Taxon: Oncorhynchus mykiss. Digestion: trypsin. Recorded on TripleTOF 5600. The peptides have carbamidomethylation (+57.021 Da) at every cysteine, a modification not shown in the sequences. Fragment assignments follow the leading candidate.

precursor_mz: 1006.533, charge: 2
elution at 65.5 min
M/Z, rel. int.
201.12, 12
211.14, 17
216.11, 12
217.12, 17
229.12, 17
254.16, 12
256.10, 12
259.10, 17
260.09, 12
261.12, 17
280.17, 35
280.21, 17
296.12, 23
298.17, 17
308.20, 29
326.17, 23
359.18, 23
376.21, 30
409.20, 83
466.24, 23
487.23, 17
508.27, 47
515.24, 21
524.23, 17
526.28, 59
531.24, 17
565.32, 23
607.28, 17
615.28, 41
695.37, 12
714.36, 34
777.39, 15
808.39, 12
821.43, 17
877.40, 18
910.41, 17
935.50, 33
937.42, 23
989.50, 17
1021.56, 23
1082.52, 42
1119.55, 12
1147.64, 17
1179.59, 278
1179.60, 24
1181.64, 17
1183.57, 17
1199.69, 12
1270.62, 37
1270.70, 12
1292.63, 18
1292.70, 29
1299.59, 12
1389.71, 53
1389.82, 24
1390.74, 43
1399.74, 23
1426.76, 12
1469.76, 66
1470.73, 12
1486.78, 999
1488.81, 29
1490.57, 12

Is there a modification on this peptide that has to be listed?
Nope.

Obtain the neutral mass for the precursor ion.
Applying (m/z − 1.00728) × 2 yields 2011.051 Da.

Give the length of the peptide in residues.
Number of residues: 17.

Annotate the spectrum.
{"y3 +YQR": 466.24, "y4 +V": 565.32, "y6 +QQ": 821.43, "y8 +FN": 1082.52, "y9 +P": 1179.59, "y10 +I": 1292.70, "y11 +P": 1389.71, "y11²⁺": 695.37, "y12 +P": 1486.78, "b2 +LD": 229.12, "b3 +P": 326.17, "b5 +TV": 526.28, "y12-NH3": 1469.76, "b4-H2O": 409.20, "b5-H2O": 508.27, "a2": 201.12, "internal PI": 211.14, "internal PPI": 308.20, "internal PFNQ": 487.23, "internal PFNQQ": 615.28, "internal PFNQQV": 714.36}

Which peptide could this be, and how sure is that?
LDPTVPPIPFNQQVYQR - confident